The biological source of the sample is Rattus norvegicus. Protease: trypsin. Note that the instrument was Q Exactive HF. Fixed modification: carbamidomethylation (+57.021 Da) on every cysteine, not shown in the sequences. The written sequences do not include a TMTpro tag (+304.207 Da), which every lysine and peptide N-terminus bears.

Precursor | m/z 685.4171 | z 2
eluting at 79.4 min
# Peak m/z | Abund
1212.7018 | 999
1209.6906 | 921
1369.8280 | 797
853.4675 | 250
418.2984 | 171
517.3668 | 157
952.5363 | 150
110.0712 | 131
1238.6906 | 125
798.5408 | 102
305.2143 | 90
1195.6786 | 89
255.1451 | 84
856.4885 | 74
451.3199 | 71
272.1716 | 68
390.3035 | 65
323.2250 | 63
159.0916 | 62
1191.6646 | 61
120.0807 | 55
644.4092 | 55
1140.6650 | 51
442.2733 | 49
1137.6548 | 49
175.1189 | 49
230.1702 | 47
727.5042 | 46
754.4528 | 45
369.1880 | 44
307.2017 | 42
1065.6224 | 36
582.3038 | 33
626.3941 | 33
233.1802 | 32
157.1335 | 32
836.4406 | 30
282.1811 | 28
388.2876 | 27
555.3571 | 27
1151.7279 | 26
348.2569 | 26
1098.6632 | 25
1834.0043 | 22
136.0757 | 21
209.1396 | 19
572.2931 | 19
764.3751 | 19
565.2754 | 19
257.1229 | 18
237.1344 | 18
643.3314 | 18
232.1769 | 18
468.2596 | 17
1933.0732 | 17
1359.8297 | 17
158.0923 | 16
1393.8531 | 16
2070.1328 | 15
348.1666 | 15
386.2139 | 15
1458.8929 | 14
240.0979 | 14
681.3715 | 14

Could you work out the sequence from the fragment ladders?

Precursor at m/z 685.4171 and 2+, hence neutral mass 1368.820 Da.

y series, read from the C-terminus, beginning at water plus a proton (19.018):
y1 175.1189: +156.1011 = R
y2 272.1716: +97.0527 = P
y3 386.2139: +114.0423 = N
y4 572.2931: +186.0792 = W
y5 643.3314: +71.0383 = A
y7 853.4675: +210.1361 = a gap (could be L/I + P, in either order)
y8 952.5363: +99.0688 = V
The whole peptide (MH+) lies 417.29 above the last y ion, matching L/I with the terminal +304.21

b series (read from the N-terminus; start 1.007, a proton):
b1 418.2984: +417.2911 = L/I with the terminal +304.21
b2 517.3668: +99.0684 = V
b4 727.5042: +210.1374 = a gap (could be L/I + P, in either order)
b5 798.5408: +71.0366 = A
b7 1098.6632: +300.1224 = a gap (could be H + Y, or N + W, in either order)
Whole peptide (MH+, less water) minus the last b ion: 253.15 = a gap (could be P + R, in either order)

Together the steps give LV<210.1374>AWNPR, with each open stretch written as its mass. Each L may be isoleucine.

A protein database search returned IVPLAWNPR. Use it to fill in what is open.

210.1374 = PL (calculated 210.137)
Peptide mass: 1368.820 Da (calculated).

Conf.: 99%
Fragment matches:
158.0923,y1-NH3
159.0916,Imm-W
175.1189,y1
255.1451,y2-NH3
272.1716,y2
282.1811,PLA internal
305.2143,intact tag
369.1880,y3-NH3
386.2139,y3
390.3035,a1
418.2984,b1
468.2596,y8-NH3(2+)
517.3668,b2
572.2931,y4
582.3038,PLAWN internal
643.3314,y5
727.5042,b4
798.5408,b5
836.4406,y7-NH3
853.4675,y7
952.5363,y8
1098.6632,b7
1369.8280,precursor